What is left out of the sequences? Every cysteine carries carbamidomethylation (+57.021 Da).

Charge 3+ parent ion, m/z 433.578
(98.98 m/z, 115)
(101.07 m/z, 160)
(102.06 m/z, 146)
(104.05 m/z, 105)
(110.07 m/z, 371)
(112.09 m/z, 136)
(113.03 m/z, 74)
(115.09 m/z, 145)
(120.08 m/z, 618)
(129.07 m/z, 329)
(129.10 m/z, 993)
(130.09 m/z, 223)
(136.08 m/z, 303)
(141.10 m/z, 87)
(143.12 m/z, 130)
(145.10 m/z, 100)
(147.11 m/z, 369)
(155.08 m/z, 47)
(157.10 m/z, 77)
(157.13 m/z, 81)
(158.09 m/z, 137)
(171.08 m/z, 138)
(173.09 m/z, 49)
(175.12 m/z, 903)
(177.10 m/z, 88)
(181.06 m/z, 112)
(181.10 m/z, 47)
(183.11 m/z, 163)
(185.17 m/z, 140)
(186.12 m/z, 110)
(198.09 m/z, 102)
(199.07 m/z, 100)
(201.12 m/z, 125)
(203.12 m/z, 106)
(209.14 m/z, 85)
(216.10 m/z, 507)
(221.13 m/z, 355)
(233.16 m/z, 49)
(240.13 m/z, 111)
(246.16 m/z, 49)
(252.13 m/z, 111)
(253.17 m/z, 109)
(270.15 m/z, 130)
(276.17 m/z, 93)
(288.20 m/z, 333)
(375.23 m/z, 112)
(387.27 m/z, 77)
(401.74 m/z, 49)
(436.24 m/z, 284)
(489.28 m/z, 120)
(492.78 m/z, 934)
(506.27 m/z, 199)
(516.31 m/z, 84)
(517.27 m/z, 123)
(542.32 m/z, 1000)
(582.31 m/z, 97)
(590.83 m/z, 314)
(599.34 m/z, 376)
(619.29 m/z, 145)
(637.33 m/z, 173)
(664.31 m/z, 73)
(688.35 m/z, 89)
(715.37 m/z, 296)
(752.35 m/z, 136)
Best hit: TNVLRPENVTR (almost certain)
Mods: none
Matched intensity: 41%
From protein: Acetyltransferase, GNAT family (MXAN_5385, Q1D1E1)
Location: 43-53
Peak annotations: 542.32 (y9^2+), 492.78 (y8^2+), 175.12 (y1), 216.10 (b2), 599.34 (y10^2+), 590.83 (y10-NH3^2+), 715.37 (y6), 436.24 (y7^2+), 102.06 (immonium E), 158.09 (y1-NH3), 112.09 (immonium R-NH3), 489.28 (y4), 375.23 (y3), 198.09 (b2-H2O), 199.07 (b2-NH3), 276.17 (y2)

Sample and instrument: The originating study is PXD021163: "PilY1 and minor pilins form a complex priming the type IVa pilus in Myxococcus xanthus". This one is from Myxococcus xanthus DK 1622. The sample: strain: DK1622 derivative. Digested with trypsin. Source instrument: Q Exactive.